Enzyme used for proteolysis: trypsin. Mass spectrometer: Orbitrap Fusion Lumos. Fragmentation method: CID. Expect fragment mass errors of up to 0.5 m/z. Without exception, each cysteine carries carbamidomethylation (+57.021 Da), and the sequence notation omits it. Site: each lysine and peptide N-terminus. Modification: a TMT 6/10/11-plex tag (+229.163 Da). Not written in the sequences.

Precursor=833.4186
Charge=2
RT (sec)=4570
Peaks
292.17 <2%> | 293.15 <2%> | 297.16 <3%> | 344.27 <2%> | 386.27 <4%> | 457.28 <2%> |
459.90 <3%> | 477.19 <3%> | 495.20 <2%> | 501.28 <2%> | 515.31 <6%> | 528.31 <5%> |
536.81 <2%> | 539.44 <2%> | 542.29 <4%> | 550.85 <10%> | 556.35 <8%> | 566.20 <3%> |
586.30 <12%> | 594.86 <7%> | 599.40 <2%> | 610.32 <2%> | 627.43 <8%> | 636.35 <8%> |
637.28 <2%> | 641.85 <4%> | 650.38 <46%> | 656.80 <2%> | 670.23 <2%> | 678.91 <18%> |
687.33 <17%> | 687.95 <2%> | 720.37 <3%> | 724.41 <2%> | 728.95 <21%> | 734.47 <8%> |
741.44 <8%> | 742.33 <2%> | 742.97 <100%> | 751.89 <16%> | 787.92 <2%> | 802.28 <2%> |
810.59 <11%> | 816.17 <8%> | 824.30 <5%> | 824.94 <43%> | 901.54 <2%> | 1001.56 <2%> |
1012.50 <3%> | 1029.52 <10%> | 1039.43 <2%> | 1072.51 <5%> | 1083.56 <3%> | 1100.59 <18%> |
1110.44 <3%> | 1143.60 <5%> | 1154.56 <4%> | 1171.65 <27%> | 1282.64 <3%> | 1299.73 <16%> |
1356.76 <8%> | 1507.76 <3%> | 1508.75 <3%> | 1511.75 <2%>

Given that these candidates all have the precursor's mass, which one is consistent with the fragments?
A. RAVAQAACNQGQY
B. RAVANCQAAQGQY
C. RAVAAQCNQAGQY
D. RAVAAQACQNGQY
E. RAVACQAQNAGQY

B, peptide RAVANCQAAQGQY. Totals of matched b and y ions: 14 for A, 22 for B, 14 for C, 11 for D and 12 for E.

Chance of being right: 0.99
Labelled peaks: 495.20: y4 | 566.20: y5 | 1039.43: y9 | 1110.44: y10 | 386.27: b1 | 457.28: b2 | 556.35: b3 | 627.43: b4 | 741.44: b5 | 901.54: b6 | 1029.52: b7 | 515.31: b7 2+ | 1100.59: b8 | 550.85: b8 2+ | 1171.65: b9 | 586.30: b9 2+ | 1299.73: b10 | 650.38: b10 2+ | 1356.76: b11 | 678.91: b11 2+ | 742.97: b12 2+ | 292.17: y2-H2O | 477.19: y4-H2O | 539.44: b3-NH3 | 610.32: b4-NH3 | 724.41: b5-NH3 | 1012.50: b7-NH3 | 1083.56: b8-NH3 | 1154.56: b9-NH3 | 1282.64: b10-NH3 | 528.31: a3 | 599.40: a4 | 1001.56: a7 | 1072.51: a8 | 1143.60: a9 | 742.33: b5 13C